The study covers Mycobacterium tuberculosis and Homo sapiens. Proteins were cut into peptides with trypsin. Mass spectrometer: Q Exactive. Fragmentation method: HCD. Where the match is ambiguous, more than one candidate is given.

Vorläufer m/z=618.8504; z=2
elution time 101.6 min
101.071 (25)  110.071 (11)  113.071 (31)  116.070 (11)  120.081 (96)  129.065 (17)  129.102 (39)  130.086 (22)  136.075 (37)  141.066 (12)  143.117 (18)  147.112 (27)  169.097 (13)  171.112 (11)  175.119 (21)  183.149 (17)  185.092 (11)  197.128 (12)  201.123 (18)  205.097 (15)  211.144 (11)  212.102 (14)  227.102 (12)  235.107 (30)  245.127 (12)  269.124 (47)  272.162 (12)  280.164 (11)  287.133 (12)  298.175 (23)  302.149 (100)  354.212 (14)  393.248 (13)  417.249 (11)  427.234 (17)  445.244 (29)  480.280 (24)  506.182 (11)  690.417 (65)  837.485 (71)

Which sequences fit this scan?
GATGIFPLSFVK, almost certain, 99%

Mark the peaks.
101.071: a2
120.081: Imm-F
129.065: b2
129.102: y1-H2O
130.086: y1-NH3
143.117: int GI-CO
147.112: y1
171.112: int GI
183.149: int PL-CO
201.123: int LS
211.144: int PL
212.102: b3-H2O
235.107: int SF
245.127: int FP
269.124: b4-H2O
272.162: int TGI
280.164: int PLS-H2O
287.133: b4
298.175: int PLS
393.248: y3
445.244: int FPLS
480.280: y4
690.417: y6
837.485: y7

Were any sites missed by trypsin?
Zero.

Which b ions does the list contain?
b2 and b4.

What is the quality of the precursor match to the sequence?
Expected m/z 618.8530; deviation -4.2 ppm.

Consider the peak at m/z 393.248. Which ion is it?
m/z 393.248 represents y3, namely the last 3 residues (FVK), charge 1+.